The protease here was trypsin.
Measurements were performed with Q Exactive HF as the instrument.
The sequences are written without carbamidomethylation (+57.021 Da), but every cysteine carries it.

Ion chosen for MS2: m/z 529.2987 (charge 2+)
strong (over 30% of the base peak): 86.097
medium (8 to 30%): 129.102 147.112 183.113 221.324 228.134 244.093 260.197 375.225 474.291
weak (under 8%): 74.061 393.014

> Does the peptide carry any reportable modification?
None.

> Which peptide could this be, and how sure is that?
INENLVDLK (prob. 99%)

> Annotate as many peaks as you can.
86.097  immonium L/I
129.102  y1-H2O
147.112  y1
228.134  b2
244.093  int. NE
260.197  y2
375.225  y3
474.291  y4